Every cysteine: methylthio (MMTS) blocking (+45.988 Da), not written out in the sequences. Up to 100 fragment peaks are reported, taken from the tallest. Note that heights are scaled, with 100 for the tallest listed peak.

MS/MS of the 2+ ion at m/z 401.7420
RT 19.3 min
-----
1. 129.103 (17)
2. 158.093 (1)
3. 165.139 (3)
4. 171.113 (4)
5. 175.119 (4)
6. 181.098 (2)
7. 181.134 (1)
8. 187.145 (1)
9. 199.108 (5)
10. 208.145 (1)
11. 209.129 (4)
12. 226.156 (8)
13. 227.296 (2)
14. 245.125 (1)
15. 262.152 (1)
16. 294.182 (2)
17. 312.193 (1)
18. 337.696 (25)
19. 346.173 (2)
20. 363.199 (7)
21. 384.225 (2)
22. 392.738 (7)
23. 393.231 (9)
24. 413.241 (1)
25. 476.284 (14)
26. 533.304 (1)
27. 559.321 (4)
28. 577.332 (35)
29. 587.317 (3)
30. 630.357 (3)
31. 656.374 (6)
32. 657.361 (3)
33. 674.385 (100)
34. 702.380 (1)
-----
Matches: {"KPTITSR": 0.99}
Modified residues: none | Precursor neutral mass: 801.469 Da
Peak annotations: y6 (674.39), y5 (577.33), y6²⁺ (337.70), y4 (476.28), precursor-NH3²⁺ (393.23), b2 (226.16), precursor-H2O²⁺ (392.74), y3 (363.20), y6-H2O (656.37), PT internal (199.11), y1 (175.12), y5-H2O (559.32), b2-NH3 (209.13), PT-CO internal (171.11), y6-NH3 (657.36), y3-NH3 (346.17), PT-H2O internal (181.10), PTI-H2O internal (294.18), b2-H2O (208.15), y2 (262.15), y2-NH3 (245.13), PTIT internal (413.24), y1-NH3 (158.09), PTI internal (312.19)

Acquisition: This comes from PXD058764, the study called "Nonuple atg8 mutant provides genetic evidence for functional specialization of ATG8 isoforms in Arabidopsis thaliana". The sample was taken from Arabidopsis thaliana. Conditions of this sample: strain: Col-0; material: seedlings, 7-day-old; extract: streptavidin pull-down of biotinylated proteins, on-bead trypsin digest. Proteins were proteolysed with trypsin. Acquisition: HCD on Orbitrap Exploris 480.